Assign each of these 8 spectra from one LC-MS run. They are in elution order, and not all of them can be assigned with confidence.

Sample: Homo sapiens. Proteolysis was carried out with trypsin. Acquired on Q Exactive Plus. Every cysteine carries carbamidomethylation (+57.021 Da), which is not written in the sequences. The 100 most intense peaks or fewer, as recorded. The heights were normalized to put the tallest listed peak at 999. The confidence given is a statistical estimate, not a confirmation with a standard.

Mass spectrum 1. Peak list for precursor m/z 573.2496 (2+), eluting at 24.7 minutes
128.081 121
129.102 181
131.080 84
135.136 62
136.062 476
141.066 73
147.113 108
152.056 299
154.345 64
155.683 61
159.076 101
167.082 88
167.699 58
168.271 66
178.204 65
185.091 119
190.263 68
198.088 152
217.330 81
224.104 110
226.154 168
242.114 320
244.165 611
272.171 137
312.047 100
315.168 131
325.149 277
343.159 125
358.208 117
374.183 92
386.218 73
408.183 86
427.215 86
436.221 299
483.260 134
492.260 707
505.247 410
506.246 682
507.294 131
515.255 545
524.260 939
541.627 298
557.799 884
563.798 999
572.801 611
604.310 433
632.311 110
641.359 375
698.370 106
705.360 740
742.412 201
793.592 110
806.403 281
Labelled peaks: y1-H2O at 129.102, a2 at 131.080, b2-H2O at 141.066, y1 at 147.113, b2 at 159.076, y2-H2O at 226.154, b3-H3PO4 at 242.114, y2 at 244.165, b4-H3PO4 at 343.159, y3 at 358.208, y4 at 505.247, parent-H3PO4^2 at 524.260, y5 at 604.310, y6-CH4SO at 641.359, y6 at 705.360, y7-CH4SO at 742.412, y7 at 806.403
Call: SAT(ph)TTVM(ox)NPK, probability 60%; or S(ph)ATTTVM(ox)NPK, probability 40%
Too few site-determining ions to place the modification firmly.
Protein match: Integrin beta-2 (ITGB2, P05107)
Protein's organism: Homo sapiens
Observed mass: 1144.485 Da

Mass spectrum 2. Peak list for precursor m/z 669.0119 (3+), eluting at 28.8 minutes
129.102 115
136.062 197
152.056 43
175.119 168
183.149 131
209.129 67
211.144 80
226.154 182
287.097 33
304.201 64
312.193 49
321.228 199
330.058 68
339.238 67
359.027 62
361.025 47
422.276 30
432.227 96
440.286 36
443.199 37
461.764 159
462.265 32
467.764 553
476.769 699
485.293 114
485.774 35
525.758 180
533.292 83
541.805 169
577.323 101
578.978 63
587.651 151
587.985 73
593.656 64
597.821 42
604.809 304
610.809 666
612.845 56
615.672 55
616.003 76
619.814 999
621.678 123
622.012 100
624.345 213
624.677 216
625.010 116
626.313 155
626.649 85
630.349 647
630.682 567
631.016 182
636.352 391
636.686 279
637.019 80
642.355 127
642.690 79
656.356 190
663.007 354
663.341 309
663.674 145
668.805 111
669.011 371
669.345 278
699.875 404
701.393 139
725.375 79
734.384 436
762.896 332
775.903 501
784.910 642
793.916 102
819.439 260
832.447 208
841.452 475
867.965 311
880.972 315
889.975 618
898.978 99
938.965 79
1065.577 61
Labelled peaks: y1 at 175.119, b2-NH3 at 209.129, b2 at 226.154, int(PLT) at 312.193, b3-H2O at 321.228, b3 at 339.238, b4-H2O at 422.276, b4 at 440.286, y9-NH3^2 at 533.292, y9^2 at 541.805, y10^2 at 577.323, y11^2 at 612.845, y17^3 at 626.313, y17^3 iso1 at 626.649, parent-H3PO4^3 at 636.352, parent-H3PO4^3 iso1 at 636.686, parent-H3PO4^3 iso2 at 637.019, y12^2 at 656.356, parent-H2O^3 at 663.007, parent-H2O^3 iso1 at 663.341, parent-H2O^3 iso2 at 663.674, parent^3 at 669.011, parent^3 iso1 at 669.345, y13^2 at 699.875, y6 at 701.393, y14-H3PO4^2 at 734.384, y15-H3PO4^2 at 784.910, y16-H3PO4^2 at 841.452, y17-H3PO4^2 at 889.975, y17^2 at 938.965, y9-NH3 at 1065.577
Call: KPLTS(ph)SSAAPQRPISTQR, probability 98%
Formula: C81H142N27O30P
Backbone bonds with an ion: 11 of 17
Protein match: Microtubule-associated protein RP/EB family member 1 (MAPRE1, Q15691)
Protein's organism: Homo sapiens
Observed mass: 2004.014 Da

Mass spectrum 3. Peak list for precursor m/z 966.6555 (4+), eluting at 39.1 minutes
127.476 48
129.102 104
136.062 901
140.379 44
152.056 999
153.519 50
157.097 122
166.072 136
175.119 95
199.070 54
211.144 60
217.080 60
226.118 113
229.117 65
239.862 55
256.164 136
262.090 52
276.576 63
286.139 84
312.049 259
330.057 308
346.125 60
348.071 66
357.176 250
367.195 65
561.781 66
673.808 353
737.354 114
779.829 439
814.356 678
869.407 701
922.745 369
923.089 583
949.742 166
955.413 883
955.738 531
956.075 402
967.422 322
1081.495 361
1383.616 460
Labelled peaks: a2 at 129.102, b2 at 157.097, y1 at 175.119, y3^2 at 226.118, b3 at 256.164, int(GVE) at 286.139, int(SEE) at 346.125, int(GVEA) at 357.176, b4-H2O at 367.195, y11^2 at 673.808, y6 at 737.354, y14-H3PO4^2 at 814.356, y9 at 1081.495
Call: VGVEASEET(ph)PQTSSSSARPGTPS(ph)DHQSQEASQFER, probability 15%; or VGVEASEETPQTSSSSARPGT(ph)PS(ph)DHQSQEASQFER, probability 5%; or VGVEAS(ph)EETPQTSSSSARPGTPS(ph)DHQSQEASQFER, probability 5%
Too few site-determining ions to place the modification firmly.
Observed mass: 3862.593 Da

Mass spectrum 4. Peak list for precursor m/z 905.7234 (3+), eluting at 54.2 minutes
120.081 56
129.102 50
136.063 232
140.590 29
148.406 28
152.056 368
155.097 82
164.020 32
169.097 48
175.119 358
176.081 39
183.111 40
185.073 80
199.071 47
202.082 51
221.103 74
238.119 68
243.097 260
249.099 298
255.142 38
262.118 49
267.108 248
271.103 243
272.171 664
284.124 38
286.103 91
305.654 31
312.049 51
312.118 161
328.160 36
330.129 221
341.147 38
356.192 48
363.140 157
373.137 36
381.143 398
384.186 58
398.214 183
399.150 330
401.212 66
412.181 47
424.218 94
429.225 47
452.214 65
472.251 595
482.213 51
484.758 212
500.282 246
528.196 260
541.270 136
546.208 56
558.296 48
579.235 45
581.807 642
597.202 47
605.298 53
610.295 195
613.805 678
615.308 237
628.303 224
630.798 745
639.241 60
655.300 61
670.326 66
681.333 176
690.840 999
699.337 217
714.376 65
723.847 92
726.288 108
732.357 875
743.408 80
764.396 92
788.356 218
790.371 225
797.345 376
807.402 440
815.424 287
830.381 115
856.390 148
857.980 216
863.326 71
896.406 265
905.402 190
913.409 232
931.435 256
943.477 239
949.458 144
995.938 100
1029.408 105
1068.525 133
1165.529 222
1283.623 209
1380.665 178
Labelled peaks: y1 at 175.119, b2 at 202.082, y2-NH3 at 255.142, b3-H3PO4 at 271.103, y2 at 272.171, int(PGE) at 284.124, int(GPGE) at 341.147, b4-H3PO4 at 384.186, y3 at 401.212, int(PGEQ) at 412.181, y4 at 500.282, y11^2 at 613.805, y5 at 615.308, y13^2 at 690.840, y6 at 714.376, y14-H3PO4^2 at 732.357, y7 at 815.424, y8 at 943.477, y22-NH3^2 at 1165.529, y12 at 1283.623, y13 at 1380.665
Call: SNS(ph)IDGSNVTVT(ph)PGPGEQTVDVEPR, probability 55%; or SNSIDGS(ph)NVTVT(ph)PGPGEQTVDVEPR, probability 20%; or S(ph)NSIDGSNVTVT(ph)PGPGEQTVDVEPR, probability 15%
Too few site-determining ions to place the modification firmly.
Protein match: Transcriptional-regulating factor 1 (TRERF1, Q96PN7)
Protein's organism: Homo sapiens
Observed mass: 2714.148 Da

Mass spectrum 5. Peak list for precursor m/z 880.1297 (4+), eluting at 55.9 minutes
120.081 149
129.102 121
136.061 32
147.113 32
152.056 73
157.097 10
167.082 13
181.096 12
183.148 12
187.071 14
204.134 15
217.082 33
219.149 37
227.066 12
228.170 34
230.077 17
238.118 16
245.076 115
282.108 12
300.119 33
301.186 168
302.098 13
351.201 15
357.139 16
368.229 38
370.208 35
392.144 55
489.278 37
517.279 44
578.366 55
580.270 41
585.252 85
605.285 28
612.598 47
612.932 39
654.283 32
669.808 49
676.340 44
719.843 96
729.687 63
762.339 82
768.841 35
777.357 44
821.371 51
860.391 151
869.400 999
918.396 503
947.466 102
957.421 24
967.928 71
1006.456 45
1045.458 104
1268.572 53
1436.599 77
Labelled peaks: imm. F at 120.081, y1-H2O at 129.102, y1 at 147.113, int(GE) at 187.071, y2 at 204.134, int(ED-CO) at 217.082, int(ED-H2O) at 227.066, b2 at 228.170, int(ND) at 230.077, int(ED) at 245.076, int(PSD-H2O) at 282.108, int(PSD) at 300.119, y3 at 301.186, int(DGE) at 302.098, int(PSDG) at 357.139, b4-H3PO4 at 368.229, y4-H3PO4 at 370.208, int(DEF) at 392.144, y5-H3PO4 at 517.279, b6-H3PO4 at 578.366, int(PSDGLD) at 585.252, b12-H3PO4^2 at 605.285, y16^3 at 612.598, y16^3 iso1 at 612.932, b12^2 at 654.283, b13-H3PO4^2 at 669.808, b6 at 676.340, y13-H3PO4^2 at 719.843, y13^2 at 768.841, y14-H3PO4^2 at 777.357, y16-H3PO4^2 at 869.400, y16^2 at 918.396, y17^2 at 967.928, b9 at 1006.456, b10-H2O at 1045.458, y11-H3PO4 at 1268.572, b13 at 1436.599
Call: VKAS(ph)PITNDGEDEFVPSDGLDKDEYTFS(ph)PGK, probability 98%
Formula: C147H223N35O61P2
Backbone bonds with an ion: 11 of 30
Protein match: DNA topoisomerase 2-beta (TOP2B, Q02880)
Protein's organism: Homo sapiens
Observed mass: 3516.490 Da

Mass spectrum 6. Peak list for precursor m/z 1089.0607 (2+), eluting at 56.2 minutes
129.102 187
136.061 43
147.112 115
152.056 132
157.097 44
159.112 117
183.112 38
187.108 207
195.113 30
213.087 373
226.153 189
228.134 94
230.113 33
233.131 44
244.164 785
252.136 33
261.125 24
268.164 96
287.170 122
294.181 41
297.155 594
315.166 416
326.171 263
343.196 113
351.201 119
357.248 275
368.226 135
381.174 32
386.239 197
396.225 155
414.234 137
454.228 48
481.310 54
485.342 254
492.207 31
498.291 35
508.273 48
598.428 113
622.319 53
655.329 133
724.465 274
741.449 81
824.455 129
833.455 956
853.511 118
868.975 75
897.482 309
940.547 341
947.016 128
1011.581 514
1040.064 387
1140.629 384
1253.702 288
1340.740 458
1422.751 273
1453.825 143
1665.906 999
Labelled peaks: y1-H2O at 129.102, y1 at 147.112, int(VG) at 157.097, a2 at 159.112, b2 at 187.108, int(PD) at 213.087, y2-H2O at 226.153, int(VGA) at 228.134, y2 at 244.164, b3-H2O at 268.164, int(SVGA) at 315.166, int(PDL) at 326.171, b4 at 343.196, y3 at 357.248, a5 at 386.239, b5-H2O at 396.225, b5 at 414.234, y4 at 485.342, y5 at 598.428, int(PDLSLE) at 655.329, y7-H3PO4 at 724.465, y16-H3PO4^2 at 833.455, y8-H3PO4 at 853.511, y17-H3PO4^2 at 868.975, y18-H3PO4^2 at 897.482, y9-H3PO4 at 940.547, y19-H3PO4^2 at 947.016, y10-H3PO4 at 1011.581, parent-H3PO4^2 at 1040.064, y11-H3PO4 at 1140.629, y12-H3PO4 at 1253.702, y13-H3PO4 at 1340.740, y14-H3PO4 at 1453.825, y16-H3PO4 at 1665.906
Call: VSVGAPDLSLEASEGS(ph)IKLPK, probability 90%; or VSVGAPDLSLEAS(ph)EGSIKLPK, probability 5%
Too few site-determining ions to place the modification firmly.
Formula: C92H158N23O35P
Backbone bonds with an ion: 8 of 20
Protein match: Neuroblast differentiation-associated protein AHNAK (AHNAK, Q09666)
Protein's organism: Homo sapiens
Observed mass: 2176.107 Da

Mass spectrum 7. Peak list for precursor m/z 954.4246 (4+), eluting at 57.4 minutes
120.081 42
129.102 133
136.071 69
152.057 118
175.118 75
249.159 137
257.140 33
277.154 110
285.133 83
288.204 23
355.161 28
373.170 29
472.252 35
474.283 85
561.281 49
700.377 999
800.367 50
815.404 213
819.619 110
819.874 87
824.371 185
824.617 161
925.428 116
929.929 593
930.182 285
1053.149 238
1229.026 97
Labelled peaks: imm. F at 120.081, y1 at 175.118, a2 at 249.159, int(FH-CO) at 257.140, b2 at 277.154, int(FH) at 285.133, y2 at 288.204, int(PQE) at 355.161, b6-H2O^2 at 373.170, y7^2 at 472.252, y3 at 474.283, b4 at 561.281, y5 at 700.377, y13-H3PO4^2 at 800.367, y6 at 815.404, parent-H3PO4^4 at 929.929, parent-H3PO4^4 iso1 at 930.182
Call: LYFHSDTCLPLRPQEMEVDS(ph)EDEKDPEWLR, probability 65%; or LYFHS(ph)DTCLPLRPQEMEVDSEDEKDPEWLR, probability 15%; or LYFHSDT(ph)CLPLRPQEMEVDSEDEKDPEWLR, probability 5%
Too few site-determining ions to place the modification firmly.
Protein match: Polycomb protein SUZ12 (SUZ12, Q15022)
Protein's organism: Homo sapiens
Observed mass: 3813.669 Da

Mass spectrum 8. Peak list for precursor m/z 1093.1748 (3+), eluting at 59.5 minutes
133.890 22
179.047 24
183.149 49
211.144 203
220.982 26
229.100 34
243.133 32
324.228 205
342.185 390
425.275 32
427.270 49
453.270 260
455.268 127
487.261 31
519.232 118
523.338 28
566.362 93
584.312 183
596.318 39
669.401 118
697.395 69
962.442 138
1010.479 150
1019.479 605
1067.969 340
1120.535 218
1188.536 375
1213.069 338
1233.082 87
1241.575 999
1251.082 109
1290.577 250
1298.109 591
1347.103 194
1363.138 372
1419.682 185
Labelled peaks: b2 at 229.100, int(PLL) at 324.228, b3 at 342.185, int(PLLE) at 453.270, b4 at 455.268, y4 at 519.232, b5 at 584.312, a6 at 669.401, b6 at 697.395, y9 at 962.442, y19-H3PO4^2 at 1019.479, y21-H3PO4^2 at 1120.535, y11 at 1188.536, y26-H3PO4^2 at 1363.138, y27-H3PO4^2 at 1419.682
Call: MPLLELGGETTPPLSTERS(ph)PEAVGSECPSR, probability 65%; or MPLLELGGETTPPLS(ph)TERSPEAVGSECPSR, probability 15%; or MPLLELGGETTPPLST(ph)ERSPEAVGSECPSR, probability 5%
Too few site-determining ions to place the modification firmly.
Protein match: Beta/gamma crystallin domain-containing protein 1 (CRYBG1, Q9Y4K1)
Protein's organism: Homo sapiens
Observed mass: 3276.503 Da